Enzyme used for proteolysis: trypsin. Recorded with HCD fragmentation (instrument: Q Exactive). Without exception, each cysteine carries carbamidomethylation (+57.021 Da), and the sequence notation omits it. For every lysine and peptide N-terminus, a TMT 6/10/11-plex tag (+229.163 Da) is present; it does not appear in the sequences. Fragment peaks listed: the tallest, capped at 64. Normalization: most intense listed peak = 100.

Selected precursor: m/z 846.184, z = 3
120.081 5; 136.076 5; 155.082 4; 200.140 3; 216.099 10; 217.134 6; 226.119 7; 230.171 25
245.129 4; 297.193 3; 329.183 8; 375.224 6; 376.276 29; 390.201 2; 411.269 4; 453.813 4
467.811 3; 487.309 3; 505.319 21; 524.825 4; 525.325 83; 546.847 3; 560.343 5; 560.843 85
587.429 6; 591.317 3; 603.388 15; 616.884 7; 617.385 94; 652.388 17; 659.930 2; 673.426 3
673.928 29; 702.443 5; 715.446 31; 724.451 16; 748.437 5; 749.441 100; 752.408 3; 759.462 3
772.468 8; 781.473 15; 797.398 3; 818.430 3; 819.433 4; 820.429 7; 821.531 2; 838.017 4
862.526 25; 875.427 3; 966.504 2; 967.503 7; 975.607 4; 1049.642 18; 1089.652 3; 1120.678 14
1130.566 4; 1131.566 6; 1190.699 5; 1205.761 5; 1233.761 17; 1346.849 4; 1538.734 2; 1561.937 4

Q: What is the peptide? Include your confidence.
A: KFSLDALITNILPFEK (99%)

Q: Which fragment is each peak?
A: 120.081 -> imm(F); 216.099 -> int TN; 217.134 -> int PF-CO; 230.171 -> tag ion; 245.129 -> int PF; 329.183 -> int ITN; 375.224 -> y4^2; 376.276 -> y1; 411.269 -> b3^2; 467.811 -> b4^2; 487.309 -> y2-H2O; 505.319 -> y2; 525.325 -> b5^2; 560.843 -> b6^2; 587.429 -> b1; 617.385 -> b7^2; 652.388 -> y3; 673.928 -> b8^2; 715.446 -> b9-H2O^2; 724.451 -> b9^2; 749.441 -> y4; 772.468 -> b10-H2O^2; 781.473 -> b10^2; 821.531 -> b3; 838.017 -> b11^2; 862.526 -> y5; 975.607 -> y6; 1049.642 -> b5; 1089.652 -> y7; 1120.678 -> b6; 1190.699 -> y8; 1205.761 -> a7; 1233.761 -> b7; 1346.849 -> b8; 1561.937 -> b10

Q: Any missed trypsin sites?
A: The peptide has 1, after K1.